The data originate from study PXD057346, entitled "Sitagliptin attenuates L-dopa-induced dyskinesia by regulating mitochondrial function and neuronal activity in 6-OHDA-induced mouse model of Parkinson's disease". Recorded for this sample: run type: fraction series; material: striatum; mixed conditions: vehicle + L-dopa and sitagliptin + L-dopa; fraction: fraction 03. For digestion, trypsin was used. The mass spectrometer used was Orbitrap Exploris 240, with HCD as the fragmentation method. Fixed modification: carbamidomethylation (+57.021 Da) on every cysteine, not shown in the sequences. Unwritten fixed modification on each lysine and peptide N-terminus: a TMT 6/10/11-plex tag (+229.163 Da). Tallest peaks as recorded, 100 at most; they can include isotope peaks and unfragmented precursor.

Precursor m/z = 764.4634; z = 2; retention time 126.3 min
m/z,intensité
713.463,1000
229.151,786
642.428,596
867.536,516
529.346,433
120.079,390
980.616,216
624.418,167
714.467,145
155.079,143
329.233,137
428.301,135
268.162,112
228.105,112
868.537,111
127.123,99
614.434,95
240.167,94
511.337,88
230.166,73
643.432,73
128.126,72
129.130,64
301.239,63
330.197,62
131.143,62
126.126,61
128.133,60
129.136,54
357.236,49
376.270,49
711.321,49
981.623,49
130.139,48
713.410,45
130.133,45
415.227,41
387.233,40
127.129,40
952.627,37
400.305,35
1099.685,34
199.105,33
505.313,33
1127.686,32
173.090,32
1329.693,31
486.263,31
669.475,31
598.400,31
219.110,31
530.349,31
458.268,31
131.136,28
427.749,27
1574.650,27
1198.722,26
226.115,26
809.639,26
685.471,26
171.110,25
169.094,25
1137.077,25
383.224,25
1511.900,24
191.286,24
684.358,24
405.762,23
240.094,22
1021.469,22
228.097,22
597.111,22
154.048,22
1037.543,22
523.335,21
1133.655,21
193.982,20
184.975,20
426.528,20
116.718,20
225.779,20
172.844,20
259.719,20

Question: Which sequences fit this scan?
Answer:
  VVTIAPGLFATPL | very strong

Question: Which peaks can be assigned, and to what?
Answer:
m/z 713.463: b5
m/z 229.151: y2
m/z 642.428: b4
m/z 867.536: b7
m/z 529.346: b3
m/z 120.079: immonium F
m/z 980.616: b8
m/z 624.418: b4-H2O
m/z 714.467: b5 13C
m/z 155.079: internal PG
m/z 329.233: b1
m/z 428.301: b2
m/z 268.162: internal PGL
m/z 868.537: b7 13C
m/z 127.123: reporter
m/z 614.434: a4
m/z 511.337: b3-H2O
m/z 230.166: whole tag
m/z 643.432: b4 13C
m/z 128.126: reporter
m/z 129.130: reporter
m/z 301.239: a1
m/z 330.197: y3
m/z 131.143: reporter
m/z 126.126: reporter
m/z 128.133: reporter
m/z 129.136: reporter
m/z 981.623: b8 13C
m/z 130.139: reporter
m/z 130.133: reporter
m/z 415.227: internal PGLF
m/z 127.129: reporter
m/z 952.627: a8
m/z 400.305: a2
m/z 1099.685: a9
m/z 199.105: internal TP
m/z 1127.686: b9
m/z 173.090: internal AT
m/z 486.263: internal PGLFA
m/z 219.110: internal FA
m/z 530.349: b3 13C
m/z 131.136: reporter
m/z 1198.722: b10
m/z 226.115: internal APG
m/z 685.471: a5
m/z 171.110: internal GL
m/z 169.094: internal AP
m/z 383.224: y4-H2O

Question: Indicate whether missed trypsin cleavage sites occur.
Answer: No missed cleavages.

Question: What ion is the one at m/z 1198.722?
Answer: Ion: b10. m/z: 1198.722. Corresponds to the first 10 residues (VVTIAPGLFA), charge 1+.

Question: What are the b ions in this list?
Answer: b1, b2, b3, b4, b5, b7, b8, b9 and b10.

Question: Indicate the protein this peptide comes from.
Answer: 3-hydroxyacyl-CoA dehydrogenase type-2 (Hsd17b10, O08756), residues 193 to 205.